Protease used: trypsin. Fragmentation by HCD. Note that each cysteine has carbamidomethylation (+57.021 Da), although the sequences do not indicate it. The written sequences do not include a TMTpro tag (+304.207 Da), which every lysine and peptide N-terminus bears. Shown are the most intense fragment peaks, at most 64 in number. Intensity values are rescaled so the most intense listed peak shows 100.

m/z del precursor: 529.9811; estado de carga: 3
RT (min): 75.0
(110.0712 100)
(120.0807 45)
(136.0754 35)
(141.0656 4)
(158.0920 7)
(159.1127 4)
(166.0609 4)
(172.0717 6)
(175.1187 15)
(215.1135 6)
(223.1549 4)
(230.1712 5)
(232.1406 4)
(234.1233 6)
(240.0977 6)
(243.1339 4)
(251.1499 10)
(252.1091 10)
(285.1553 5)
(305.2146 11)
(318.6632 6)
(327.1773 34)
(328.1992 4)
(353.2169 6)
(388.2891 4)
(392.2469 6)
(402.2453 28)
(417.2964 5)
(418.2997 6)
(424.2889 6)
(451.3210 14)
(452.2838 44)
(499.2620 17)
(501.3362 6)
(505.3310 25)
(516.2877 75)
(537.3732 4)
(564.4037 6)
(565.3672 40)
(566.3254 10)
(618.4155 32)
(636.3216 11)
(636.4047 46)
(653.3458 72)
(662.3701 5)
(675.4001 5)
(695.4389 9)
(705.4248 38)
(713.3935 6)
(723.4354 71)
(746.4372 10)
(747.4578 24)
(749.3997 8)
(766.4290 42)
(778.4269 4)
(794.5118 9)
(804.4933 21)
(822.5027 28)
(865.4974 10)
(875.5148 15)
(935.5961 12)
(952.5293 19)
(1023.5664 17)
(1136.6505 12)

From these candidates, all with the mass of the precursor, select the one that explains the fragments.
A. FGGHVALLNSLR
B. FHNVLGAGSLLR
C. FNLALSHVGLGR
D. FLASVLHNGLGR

Option: D; peptide: FLASVLHNGLGR.

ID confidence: 99%
Annotation: 110.0712 -> imm. H | 120.0807 -> imm. F | 158.0920 -> y1-NH3 | 172.0717 -> internal NG | 175.1187 -> y1 | 215.1135 -> y2-NH3 | 223.1549 -> internal LH-CO | 232.1406 -> y2 | 251.1499 -> internal LH | 252.1091 -> internal HN | 285.1553 -> internal NGL | 305.2146 -> cleaved tag | 318.6632 -> y6-NH3++ | 327.1773 -> y6++ | 328.1992 -> y3-NH3 | 402.2453 -> y4 | 424.2889 -> a1 | 452.2838 -> b1 | 499.2620 -> y5-NH3 | 516.2877 -> y5 | 537.3732 -> a2 | 565.3672 -> b2 | 636.3216 -> y6-NH3 | 636.4047 -> b3 | 653.3458 -> y6 | 695.4389 -> a4 | 705.4248 -> b4-H2O | 723.4354 -> b4 | 749.3997 -> y7-NH3 | 766.4290 -> y7 | 794.5118 -> a5 | 804.4933 -> b5-H2O | 822.5027 -> b5 | 865.4974 -> y8 | 952.5293 -> y9 | 1023.5664 -> y10 | 1136.6505 -> y11